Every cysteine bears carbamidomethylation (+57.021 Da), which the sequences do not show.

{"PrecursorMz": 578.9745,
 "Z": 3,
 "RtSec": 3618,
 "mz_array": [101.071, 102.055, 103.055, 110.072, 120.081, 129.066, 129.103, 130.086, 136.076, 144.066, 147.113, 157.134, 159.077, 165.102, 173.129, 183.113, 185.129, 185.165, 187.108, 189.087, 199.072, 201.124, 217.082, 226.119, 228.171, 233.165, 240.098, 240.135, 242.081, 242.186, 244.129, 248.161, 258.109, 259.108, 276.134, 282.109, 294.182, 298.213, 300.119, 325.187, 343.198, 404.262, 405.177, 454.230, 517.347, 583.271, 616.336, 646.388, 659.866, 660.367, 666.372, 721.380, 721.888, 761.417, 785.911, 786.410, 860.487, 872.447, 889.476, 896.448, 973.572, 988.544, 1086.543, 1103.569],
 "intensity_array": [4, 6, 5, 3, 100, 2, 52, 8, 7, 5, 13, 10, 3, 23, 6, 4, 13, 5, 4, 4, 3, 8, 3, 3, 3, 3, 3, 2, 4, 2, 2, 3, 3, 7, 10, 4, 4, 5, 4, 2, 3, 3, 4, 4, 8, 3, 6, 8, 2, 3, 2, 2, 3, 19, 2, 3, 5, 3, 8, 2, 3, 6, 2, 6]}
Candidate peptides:
* FQEVKDVQDELRTK | 99%
Calculated mass: 1733.8948 Da
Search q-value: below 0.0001
Measured neutral mass: 1733.902 Da
Order not fixed by the main ion series: F1-Q2
Ion assignments: 120.081 imm F, 129.103 y1-H2O, 761.417 y6, 147.113 y1, 276.134 b2, 130.086 y1-NH3, 646.388 y5, 517.347 y4, 889.476 y7, 259.108 b2-NH3, 102.055 imm E, 988.544 y8, 1103.569 y9, 616.336 y10(2+), 101.071 imm Q, 405.177 b3, 228.171 VK internal, 872.447 y7-NH3, 343.198 VKD internal, 248.161 y2, 240.098 QE-H2O internal, 721.888 y12-H2O(2+) 13C, 258.109 QE internal, 404.262 y3, 244.129 KD internal, 721.380 y12-H2O(2+), 1086.543 y9-NH3

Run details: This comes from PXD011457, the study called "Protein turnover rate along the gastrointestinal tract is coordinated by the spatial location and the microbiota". The sample originates from Mus musculus. Experimental condition: fraction: SAX fraction pH 11. The digesting enzyme was trypsin. Method used for fragmentation: HCD.